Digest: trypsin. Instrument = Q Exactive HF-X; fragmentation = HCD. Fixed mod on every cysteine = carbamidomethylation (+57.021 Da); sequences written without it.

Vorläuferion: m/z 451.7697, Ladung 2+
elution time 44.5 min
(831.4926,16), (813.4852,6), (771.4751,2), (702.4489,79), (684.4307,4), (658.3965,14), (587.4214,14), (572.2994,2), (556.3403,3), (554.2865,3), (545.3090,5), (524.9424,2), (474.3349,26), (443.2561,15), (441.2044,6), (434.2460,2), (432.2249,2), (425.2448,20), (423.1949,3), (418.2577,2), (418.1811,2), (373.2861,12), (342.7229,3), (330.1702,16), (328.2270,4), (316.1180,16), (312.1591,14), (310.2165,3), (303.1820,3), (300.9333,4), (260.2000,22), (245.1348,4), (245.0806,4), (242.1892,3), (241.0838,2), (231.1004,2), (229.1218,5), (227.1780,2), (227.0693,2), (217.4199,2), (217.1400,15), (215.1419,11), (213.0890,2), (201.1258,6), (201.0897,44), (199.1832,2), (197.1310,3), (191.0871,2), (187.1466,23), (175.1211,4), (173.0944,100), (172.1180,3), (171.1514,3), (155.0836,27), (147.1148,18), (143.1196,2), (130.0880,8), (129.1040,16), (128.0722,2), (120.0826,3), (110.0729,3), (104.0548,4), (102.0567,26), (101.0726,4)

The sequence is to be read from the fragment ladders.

At charge 2+, a precursor m/z of 451.7697 gives a neutral mass of 901.525 Da.

y series, reading in from the C-terminus, initial value water plus a proton (19.018):
y1 147.1148: +128.0970 = K
y2 260.2000: +113.0852 = L/I
y3 373.2861: +113.0861 = L/I
y4 474.3349: +101.0488 = T
y5 587.4214: +113.0865 = L/I
y6 702.4489: +115.0275 = D
y7 831.4926: +129.0437 = E
The gap from the last y ion to the whole peptide (MH+) is 71.04, which corresponds to A

b ladder as read from the N-terminus, with a proton (1.007) as the base:
b2 201.0897: +200.0824 = tentatively A + E, order unknown
b3 316.1180: +115.0283 = D

The peptide comes out as AEDITLLK, calculated mass 901.512 Da. The steps do not tell L from I, so the letters chosen there are not shown by the ladders.

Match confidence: confident, 99%
Matched peaks: 147.1148: y1+, 260.2000: y2+, 373.2861: y3+, 474.3349: y4+, 587.4214: y5+, 702.4489: y6+, 831.4926: y7+, 201.0897: b2+, 316.1180: b3+, 129.1040: y1-H2O+, 130.0880: y1-NH3+, 242.1892: y2-H2O+, 342.7229: y6-H2O++, 813.4852: y7-H2O+, 173.0944: a2+, 443.2561: precursor-NH3++, 187.1466: internal IT-CO, 197.1310: internal IT-H2O, 199.1832: internal LL-CO, 201.1258: internal DI-CO, 215.1419: internal IT, 227.0693: internal ED-H2O, 227.1780: internal LL, 229.1218: internal DI, 245.0806: internal ED, 310.2165: internal ITL-H2O, 312.1591: internal DIT-H2O, 328.2270: internal ITL, 330.1702: internal DIT, 102.0567: immonium E